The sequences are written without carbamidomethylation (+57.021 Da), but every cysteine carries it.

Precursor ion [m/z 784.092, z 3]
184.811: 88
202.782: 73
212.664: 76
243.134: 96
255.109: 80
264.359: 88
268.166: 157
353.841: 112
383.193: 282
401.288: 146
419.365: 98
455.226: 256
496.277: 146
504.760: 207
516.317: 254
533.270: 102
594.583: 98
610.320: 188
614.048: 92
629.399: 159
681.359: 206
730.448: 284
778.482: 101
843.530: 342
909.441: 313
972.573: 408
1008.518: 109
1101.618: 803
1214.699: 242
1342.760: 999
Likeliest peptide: [Delta:H(2)C(2)]-IQDINANNVGALEELTLDILR
Confidence: fair, 80%
Other possibilities: something else [speculative, 20%]
Precursor neutral mass: 2349.254 Da
Fragment matches: LE internal = 243.134 | b2+ = 268.166 | b3+ = 383.193 | y3+ = 401.288 | b4+ = 496.277 | y4+ = 516.317 | b5+ = 610.320 | y5+ = 629.399 | b6+ = 681.359 | y6+ = 730.448 | y7+ = 843.530 | b8+ = 909.441 | y8+ = 972.573 | b9+ = 1008.518 | y9+ = 1101.618 | y10+ = 1214.699 | y12+ = 1342.760

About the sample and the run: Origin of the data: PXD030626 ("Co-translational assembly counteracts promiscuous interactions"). The sample was taken from Saccharomyces cerevisiae. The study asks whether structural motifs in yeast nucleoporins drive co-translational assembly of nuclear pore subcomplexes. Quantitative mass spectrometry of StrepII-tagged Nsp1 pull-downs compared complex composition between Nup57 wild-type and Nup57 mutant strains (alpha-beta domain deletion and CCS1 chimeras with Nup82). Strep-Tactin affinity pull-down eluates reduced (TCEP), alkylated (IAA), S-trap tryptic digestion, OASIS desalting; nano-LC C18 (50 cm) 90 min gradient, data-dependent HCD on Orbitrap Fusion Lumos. Sample conditions: material: affinity pull-down eluate. Enzyme used for proteolysis: trypsin. Instrument for these spectra: Orbitrap Fusion Lumos. The peak lists were processed by MaxQuant, which moves fragments of known charge to their 1+ m/z.